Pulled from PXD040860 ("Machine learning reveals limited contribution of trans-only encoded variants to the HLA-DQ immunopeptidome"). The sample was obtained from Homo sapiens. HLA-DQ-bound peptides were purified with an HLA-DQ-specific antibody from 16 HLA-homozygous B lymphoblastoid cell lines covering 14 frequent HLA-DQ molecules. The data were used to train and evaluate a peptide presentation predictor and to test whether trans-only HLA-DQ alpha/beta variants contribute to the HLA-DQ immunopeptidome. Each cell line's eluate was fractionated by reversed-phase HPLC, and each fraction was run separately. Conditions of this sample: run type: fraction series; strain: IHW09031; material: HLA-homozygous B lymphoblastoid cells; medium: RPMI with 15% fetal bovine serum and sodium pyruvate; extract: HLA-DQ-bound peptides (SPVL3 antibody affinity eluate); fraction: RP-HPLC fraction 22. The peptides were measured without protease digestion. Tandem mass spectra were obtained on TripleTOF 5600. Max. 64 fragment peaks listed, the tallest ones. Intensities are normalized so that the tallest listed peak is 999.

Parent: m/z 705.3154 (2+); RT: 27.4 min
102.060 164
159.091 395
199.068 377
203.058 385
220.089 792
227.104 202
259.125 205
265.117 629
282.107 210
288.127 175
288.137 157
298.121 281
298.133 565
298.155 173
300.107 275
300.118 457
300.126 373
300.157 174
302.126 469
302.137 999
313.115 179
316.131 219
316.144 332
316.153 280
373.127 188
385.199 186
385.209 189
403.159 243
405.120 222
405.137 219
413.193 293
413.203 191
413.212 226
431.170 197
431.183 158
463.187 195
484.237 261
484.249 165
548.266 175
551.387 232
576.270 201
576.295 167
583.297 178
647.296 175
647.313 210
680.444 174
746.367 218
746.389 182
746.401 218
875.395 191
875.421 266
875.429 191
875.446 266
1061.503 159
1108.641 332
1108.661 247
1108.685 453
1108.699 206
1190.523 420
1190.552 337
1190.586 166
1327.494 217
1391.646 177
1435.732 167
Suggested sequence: YPSDIAVEWESN - 99%
Chemical formula: C63H88N14O23
Monoisotopic mass: 1408.6147 Da
Intensity explained: 16%
Cleavages seen: 7 of 11
Measured neutral mass: 1408.616 Da
Order not fixed by the main ion series: Y1-D4, S11-N12
Peak annotations: immonium W at 159.091, y2 at 220.089, b4 at 463.187, b5 at 576.270, b6 at 647.296, b7 at 746.367, b8 at 875.421, b9 at 1061.503, b10 at 1190.523